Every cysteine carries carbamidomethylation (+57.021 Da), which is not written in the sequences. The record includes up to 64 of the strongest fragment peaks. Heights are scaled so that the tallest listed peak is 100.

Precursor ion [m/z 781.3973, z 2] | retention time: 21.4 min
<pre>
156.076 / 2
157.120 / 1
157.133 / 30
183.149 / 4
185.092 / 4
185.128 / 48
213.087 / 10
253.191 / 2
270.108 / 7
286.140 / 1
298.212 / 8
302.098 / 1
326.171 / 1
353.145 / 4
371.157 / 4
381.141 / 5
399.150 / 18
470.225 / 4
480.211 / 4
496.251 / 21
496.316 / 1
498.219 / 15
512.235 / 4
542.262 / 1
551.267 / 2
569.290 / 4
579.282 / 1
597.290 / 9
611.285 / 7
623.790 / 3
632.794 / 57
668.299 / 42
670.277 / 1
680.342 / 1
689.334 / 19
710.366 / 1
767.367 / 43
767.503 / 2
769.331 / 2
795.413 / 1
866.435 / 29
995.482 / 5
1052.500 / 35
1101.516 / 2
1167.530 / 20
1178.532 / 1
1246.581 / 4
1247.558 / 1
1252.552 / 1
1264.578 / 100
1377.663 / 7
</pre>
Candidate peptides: {"AILPDGEVVGDSARY": "99%"}
Chemical formula: C68H108N18O24
Monoisotopic mass: 1560.7784 Da
Explained intensity: 89%
Bond coverage: 9 of 14
Assigned peaks: y12 (1264.578), y12²⁺ (632.794), b2 (185.128), y7 (767.367), y6 (668.299), y10 (1052.500), a2 (157.133), y8 (866.435), y4 (496.251), y11 (1167.530), y13²⁺ (689.334), int. PDGE (399.150), int. PDGEV (498.219), int. PD (213.087), int. PDGEVV (597.290), b3 (298.212), y13 (1377.663), int. PDG (270.108), y9 (995.482), int. PD-CO (185.092), y12-H2O²⁺ (623.790), int. LPD (326.171), y12-NH3 (1247.558), int. GEV (286.140), int. DGE (302.098)

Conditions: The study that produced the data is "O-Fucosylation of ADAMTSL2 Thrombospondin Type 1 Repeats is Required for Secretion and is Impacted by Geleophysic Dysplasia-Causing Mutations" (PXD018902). The sample was sourced from Mus musculus. Conditions of this sample: strain: HEK293T (expression host); material: purified recombinant ADAMTSL2-Myc-6xHis protein. The proteins had been digested by chymotrypsin. Spectra were recorded on Q Exactive using HCD fragmentation.